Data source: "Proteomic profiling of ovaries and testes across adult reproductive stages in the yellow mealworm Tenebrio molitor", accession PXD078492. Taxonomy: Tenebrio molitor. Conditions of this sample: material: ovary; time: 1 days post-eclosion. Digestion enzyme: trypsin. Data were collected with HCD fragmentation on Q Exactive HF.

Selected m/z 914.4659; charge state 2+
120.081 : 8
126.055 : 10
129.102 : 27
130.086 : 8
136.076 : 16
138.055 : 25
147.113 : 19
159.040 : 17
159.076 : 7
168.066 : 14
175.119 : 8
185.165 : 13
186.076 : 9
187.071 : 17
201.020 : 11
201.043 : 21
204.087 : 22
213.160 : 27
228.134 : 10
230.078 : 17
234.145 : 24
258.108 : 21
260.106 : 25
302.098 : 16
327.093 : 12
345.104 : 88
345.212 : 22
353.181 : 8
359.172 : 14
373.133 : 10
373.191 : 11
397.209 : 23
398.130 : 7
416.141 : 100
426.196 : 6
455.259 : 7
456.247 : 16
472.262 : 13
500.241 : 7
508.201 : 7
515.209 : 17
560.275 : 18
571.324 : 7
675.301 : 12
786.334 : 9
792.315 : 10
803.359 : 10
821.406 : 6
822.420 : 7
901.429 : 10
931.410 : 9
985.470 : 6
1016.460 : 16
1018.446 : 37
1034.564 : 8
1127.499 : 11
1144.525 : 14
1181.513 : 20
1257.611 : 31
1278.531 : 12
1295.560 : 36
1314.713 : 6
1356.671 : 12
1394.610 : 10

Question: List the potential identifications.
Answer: VLMQVLQDNQADQPTK (prob. 99%)

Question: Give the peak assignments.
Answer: 1257.61 -> y11, 129.10 -> y1-H2O, 213.16 -> b2, 345.21 -> y3, 147.11 -> y1, 1016.46 -> y9, 456.25 -> y4-NH3, 1144.53 -> y10, 359.17 -> internal MQV, 472.26 -> b4, 185.17 -> a2, 1356.67 -> y12, 373.19 -> internal LMQ, 1127.50 -> y10-NH3, 901.43 -> y8, 130.09 -> y1-NH3, 455.26 -> y4-H2O, 571.32 -> b5

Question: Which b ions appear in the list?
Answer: b2, b4 and b5.

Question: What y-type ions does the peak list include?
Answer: y1, y3, y8, y9, y10, y11 and y12.

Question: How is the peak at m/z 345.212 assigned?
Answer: Ion: y3. m/z: 345.212. Corresponds to the last 3 residues (PTK), charge 1+.

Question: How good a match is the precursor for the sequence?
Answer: Compared with the calculated m/z (914.4671), the error amounts to -1.3 ppm.